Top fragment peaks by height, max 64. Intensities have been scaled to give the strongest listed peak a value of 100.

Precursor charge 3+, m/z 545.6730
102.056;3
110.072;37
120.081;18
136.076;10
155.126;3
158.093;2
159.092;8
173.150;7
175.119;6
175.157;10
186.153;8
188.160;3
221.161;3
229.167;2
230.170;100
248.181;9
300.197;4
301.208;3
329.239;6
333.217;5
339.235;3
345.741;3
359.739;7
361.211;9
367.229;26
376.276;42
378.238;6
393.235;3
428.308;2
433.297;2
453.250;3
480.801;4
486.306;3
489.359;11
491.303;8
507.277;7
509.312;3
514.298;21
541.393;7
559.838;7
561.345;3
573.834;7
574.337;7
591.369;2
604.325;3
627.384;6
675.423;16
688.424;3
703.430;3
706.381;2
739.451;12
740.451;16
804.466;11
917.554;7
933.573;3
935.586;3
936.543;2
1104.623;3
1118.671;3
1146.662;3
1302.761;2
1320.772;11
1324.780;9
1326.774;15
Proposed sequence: [TMT6plex]-MK[TMT6plex]LEGELK[TMT6plex], 99%
Modifications: a TMT 6/10/11-plex tag on the N-terminus, a TMT 6/10/11-plex tag on K2 and a TMT 6/10/11-plex tag on K8
Chemical formula: C65[13C]12H134N13[15N]3O19S
Theoretical neutral mass: 1634.0045 Da
Error: -4.5 ppm
Share of listed intensity explained: 41%
Backbone bonds with an ion: 7 of 7
Observed mass: 1633.997 Da
Order not shown by the fragments: none
Labelled peaks: whole tag = 230.170; y1+ = 376.276; y4+ = 675.423; y5+ = 804.466; y2+ = 489.359; b1+ = 361.211; y6+ = 917.554; b6++ isotope = 574.337; b6++ = 573.834; b2++ = 359.739; a1+ = 333.217; b4++ = 480.801; b5++ = 509.312; imm(E) = 102.056; a6+ = 1118.671; b6+ = 1146.662

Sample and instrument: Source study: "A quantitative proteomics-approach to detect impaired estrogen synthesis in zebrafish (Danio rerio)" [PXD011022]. Sample origin: Danio rerio. Experimental condition: material: testis; time: 21 days exposure. The protease here was trypsin. Source instrument: Q Exactive.